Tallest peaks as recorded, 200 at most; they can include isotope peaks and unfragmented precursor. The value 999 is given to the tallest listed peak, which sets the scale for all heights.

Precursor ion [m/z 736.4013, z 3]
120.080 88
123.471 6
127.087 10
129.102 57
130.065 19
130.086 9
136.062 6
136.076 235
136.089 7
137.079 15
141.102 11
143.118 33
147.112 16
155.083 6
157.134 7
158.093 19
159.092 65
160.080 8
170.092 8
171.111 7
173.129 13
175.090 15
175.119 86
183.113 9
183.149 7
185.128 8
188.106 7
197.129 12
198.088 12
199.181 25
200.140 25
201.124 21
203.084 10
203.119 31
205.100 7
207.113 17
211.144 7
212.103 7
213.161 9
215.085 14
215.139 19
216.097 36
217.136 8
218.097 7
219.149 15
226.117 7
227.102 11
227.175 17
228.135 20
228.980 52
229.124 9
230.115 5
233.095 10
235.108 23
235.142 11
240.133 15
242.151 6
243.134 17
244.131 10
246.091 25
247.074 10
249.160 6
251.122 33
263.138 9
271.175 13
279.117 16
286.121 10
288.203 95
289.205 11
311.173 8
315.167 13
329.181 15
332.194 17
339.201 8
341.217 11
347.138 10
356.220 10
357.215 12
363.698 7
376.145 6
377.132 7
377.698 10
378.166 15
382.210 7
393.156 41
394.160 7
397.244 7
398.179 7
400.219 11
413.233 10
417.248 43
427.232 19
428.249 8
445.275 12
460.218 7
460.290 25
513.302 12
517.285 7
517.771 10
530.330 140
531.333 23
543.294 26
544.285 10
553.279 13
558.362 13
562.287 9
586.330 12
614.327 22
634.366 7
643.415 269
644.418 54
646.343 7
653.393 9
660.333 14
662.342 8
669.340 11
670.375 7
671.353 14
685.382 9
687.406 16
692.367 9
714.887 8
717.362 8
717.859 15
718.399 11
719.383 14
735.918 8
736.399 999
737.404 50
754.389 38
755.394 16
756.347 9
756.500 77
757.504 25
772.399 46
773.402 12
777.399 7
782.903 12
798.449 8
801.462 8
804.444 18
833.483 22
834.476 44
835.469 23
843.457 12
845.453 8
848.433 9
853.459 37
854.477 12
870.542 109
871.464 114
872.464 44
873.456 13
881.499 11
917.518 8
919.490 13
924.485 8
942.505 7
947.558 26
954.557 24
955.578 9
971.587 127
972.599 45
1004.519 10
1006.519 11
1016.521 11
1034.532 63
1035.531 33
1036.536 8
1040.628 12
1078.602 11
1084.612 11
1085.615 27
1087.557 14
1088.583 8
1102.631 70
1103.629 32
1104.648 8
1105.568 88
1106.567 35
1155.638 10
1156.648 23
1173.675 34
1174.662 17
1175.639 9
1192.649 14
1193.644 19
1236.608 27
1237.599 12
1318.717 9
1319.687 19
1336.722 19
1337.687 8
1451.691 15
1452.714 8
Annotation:
- 136.076: Imm-Y
- 136.089: y2-NH3²⁺
- 137.079: Imm-Y 13C
- 158.093: y1-NH3
- 159.092: Imm-W
- 173.129: internal TV-CO
- 175.090: internal AM-CO
- 175.119: y1
- 183.113: internal TV-H2O
- 198.088: internal TN-H2O
- 199.181: internal II-CO
- 200.140: internal NI-CO
- 201.124: internal TV
- 203.084: internal AM
- 205.100: internal MT-CO
- 207.113: internal YA-CO
- 212.103: internal AGT-H2O
- 215.085: internal MT-H2O
- 215.139: internal LE-CO
- 216.097: internal TN
- 226.117: b2-H2O
- 227.102: b2-NH3
- 227.175: internal II
- 228.135: internal NI
- 230.115: internal AGT
- 233.095: internal MT
- 235.108: internal YA
- 243.134: internal LE
- 244.131: b2
- 263.138: internal VY
- 271.175: y2-NH3
- 288.203: y2
- 289.205: y2 13C
- 311.173: internal TNI-H2O
- 329.181: internal TNI
- 339.201: b3-H2O
- 341.217: internal NII
- 347.138: internal MTN
- 356.220: internal ILE
- 357.215: b3
- 377.698: b7-H2O²⁺
- 400.219: y3-NH3
- 417.248: y3
- 427.232: b8-H2O²⁺
- 513.302: y4-NH3
- 517.771: b9²⁺
- 530.330: y4
- 531.333: y4 13C
- 543.294: b4
- 544.285: b10-H2O²⁺
- 614.327: b5
- 643.415: y5
- 644.418: y5 13C
- 660.333: b12-H2O²⁺
- 669.340: b12²⁺
- 671.353: b6
- 718.399: y12²⁺
- 736.399: precursor³⁺
- 754.389: b7-H2O
- 755.394: b7-H2O 13C
- 756.500: y6
- 757.504: y6 13C
- 772.399: b7
- 773.402: b7 13C
- 782.903: b14²⁺
- 853.459: b8-H2O
- 870.542: y7
- 871.464: b8
- 872.464: b8 13C
- 954.557: y8-NH3
- 971.587: y8
- 972.599: y8 13C
- 1016.521: b9-H2O
- 1034.532: b9
- 1035.531: b9 13C
- 1036.536: b9 13C2
- 1084.612: y9-H2O
- 1085.615: y9-NH3
- 1087.557: b10-H2O
- 1102.631: y9
- 1103.629: y9 13C
- 1105.568: b10
- 1106.567: b10 13C
- 1156.648: y10-NH3
- 1173.675: y10
- 1236.608: b11
- 1318.717: y11-H2O
- 1336.722: y11
- 1451.691: b13
Top hit: KDLWAGTVYAMTNIILEIR [confident, 99%]
Modified residues: none
Calculated mass: 2206.1820 Da
Precursor error: +0.0 ppm
Explained intensity: 73%
Observed mass: 2206.182 Da

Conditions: Sample conditions: organism: Metallosphaera javensis; material: whole cells; treatment: none (host monoculture). Digested with trypsin. MS2 spectra: HCD, acquired on Orbitrap Exploris 480.